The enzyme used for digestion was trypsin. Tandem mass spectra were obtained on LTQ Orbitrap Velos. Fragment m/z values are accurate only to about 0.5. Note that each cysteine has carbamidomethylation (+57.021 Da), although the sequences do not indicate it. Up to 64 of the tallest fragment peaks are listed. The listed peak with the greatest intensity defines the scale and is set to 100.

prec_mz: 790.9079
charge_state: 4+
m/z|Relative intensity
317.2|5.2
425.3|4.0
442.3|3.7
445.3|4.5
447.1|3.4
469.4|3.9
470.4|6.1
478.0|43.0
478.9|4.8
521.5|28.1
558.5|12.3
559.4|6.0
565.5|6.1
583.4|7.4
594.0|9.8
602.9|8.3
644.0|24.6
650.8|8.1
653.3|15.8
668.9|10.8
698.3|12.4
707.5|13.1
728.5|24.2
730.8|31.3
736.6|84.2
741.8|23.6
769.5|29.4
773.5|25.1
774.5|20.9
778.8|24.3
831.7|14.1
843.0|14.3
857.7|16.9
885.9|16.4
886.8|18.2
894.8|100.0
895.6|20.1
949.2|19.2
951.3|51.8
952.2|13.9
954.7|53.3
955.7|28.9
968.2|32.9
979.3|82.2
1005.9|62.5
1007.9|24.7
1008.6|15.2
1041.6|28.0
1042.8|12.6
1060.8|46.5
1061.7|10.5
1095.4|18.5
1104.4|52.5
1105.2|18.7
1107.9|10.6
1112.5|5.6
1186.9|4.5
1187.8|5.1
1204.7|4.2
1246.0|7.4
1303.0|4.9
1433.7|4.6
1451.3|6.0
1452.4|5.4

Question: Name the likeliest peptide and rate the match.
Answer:
  PFVINHPDEHLVSVEGWYSPEGIIQGIK 99%

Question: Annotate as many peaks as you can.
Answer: y3 317.2 | y4 445.3 | y9++ 478.0 | y10++ 521.5 | y5 558.5 | y5 M+1 559.4 | b10++ 594.0 | y11++ 602.9 | b11++ 650.8 | b17+++ or y6-H2O 653.3 | b18+++ 707.5 | y7 728.5 | b19+++ 736.6 | b15++ or y8 857.7 | b16++ 885.9 | y9 954.7 | y9 M+1 955.7 | b26+++ 968.2 | b17++ 979.3 | b27+++ 1005.9 | y10 1041.6 | y10 M+1 1042.8 | b18++ 1060.8 | b19++ 1104.4 | y11 1204.7 | b22++ 1246.0 | b26++ 1451.3

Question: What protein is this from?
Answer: PYK10-binding protein 1 (PBP1, O04314), residues 67 to 94; the same sequence is also encoded elsewhere (other genes: 1).